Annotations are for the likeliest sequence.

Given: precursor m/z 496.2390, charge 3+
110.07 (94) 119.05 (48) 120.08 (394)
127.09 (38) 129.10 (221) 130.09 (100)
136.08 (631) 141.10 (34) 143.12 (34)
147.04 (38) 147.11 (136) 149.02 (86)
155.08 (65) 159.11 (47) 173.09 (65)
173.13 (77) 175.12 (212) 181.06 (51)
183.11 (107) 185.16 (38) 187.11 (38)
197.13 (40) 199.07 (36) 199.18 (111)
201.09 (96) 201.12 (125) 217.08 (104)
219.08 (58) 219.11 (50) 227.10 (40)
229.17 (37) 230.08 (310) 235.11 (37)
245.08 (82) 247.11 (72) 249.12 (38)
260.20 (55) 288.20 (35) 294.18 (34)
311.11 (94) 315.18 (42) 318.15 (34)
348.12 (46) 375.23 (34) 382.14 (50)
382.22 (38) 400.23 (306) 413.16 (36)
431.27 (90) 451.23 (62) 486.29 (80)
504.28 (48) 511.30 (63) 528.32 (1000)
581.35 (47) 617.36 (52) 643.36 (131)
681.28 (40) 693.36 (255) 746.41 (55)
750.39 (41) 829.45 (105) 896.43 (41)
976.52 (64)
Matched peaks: 147.11 [y1 +K], 431.27 [y3 +QR], 528.32 [y4 +P], 643.36 [y5 +D], 829.45 [y7 +SV], 976.52 [y8 +F], 311.11 [b2 +YM(ox)], 382.14 [b3 +A], 129.10 [y1-18], 130.09 [y1-17], 511.30 [y4-17], 247.11 [b2-64], 318.15 [b3-64], 159.11 [int SV-28], 173.09 [int AE-28], 187.11 [int SV], 201.09 [int AE], 219.08 [int M(ox)A], 235.11 [int FS], 348.12 [int M(ox)AE], 382.22 [int PQR], 120.08 [F immonium], 136.08 [Y immonium]
Candidates: {"YM(ox)AEFSVDPQRK": 0.99}
Theoretical neutral mass: 1485.6922 Da; Mass error: +2.0 ppm; Bond coverage: 8 of 11; From protein: 14-3-3 epsilon (Q9U491); Residues: 131-142; Organism: Schistosoma mansoni; Stretches of unproven order: Y1-M2, S6-V7, Q10-R11

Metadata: The sample derives from Schistosoma mansoni. Conditions of this sample: material: male posterior third (back end); time: adult, 45 days after mouse infection; sex: male. The protease used was trypsin.